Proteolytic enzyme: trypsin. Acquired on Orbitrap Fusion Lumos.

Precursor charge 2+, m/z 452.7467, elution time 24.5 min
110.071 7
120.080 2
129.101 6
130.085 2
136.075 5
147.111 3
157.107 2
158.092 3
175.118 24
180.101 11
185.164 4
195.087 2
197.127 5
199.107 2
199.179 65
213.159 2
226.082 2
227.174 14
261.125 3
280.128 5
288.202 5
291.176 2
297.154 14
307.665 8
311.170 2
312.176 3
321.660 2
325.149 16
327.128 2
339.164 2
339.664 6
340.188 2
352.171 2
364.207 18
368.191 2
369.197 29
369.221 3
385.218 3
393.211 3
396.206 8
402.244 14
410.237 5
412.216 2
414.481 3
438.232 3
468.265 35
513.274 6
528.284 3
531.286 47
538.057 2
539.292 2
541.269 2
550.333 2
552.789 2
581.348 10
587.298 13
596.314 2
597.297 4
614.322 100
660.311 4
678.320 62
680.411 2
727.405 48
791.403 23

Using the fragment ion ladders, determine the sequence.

The neutral mass of the precursor (m/z 452.7467, 2+) is 903.479 Da.

y series, read from the C-terminus, starting from water plus a proton (19.018):
y1 175.118: +156.100 = R
y2 288.202: +113.084 = L/I
y3 402.244: +114.042 = N
y4 531.286: +129.042 = E
y5 678.320: +147.034 = M(+15.99)
y6 791.403: +113.083 = L/I
Taking the last y ion from MH+ leaves 113.08 = L/I

With a calculated mass of 903.485 Da, ILM[+15.9949]ENIR is the matched peptide. The masses do not tell L from I, so that choice is not read from the ladders.

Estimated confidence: confident
Peak labels:
157.107 → y1-H2O
158.092 → y1-NH3
175.118 → y1
199.179 → a2
227.174 → b2
261.125 → internal LM[+15.9949]
288.202 → y2
307.665 → y5-CH4SO++
339.664 → y5++
364.207 → y6-CH4SO++
385.218 → y3-NH3
396.206 → y6++
402.244 → y3
513.274 → y4-H2O
531.286 → y4
614.322 → y5-CH4SO
660.311 → y5-H2O
678.320 → y5
727.405 → y6-CH4SO
791.403 → y6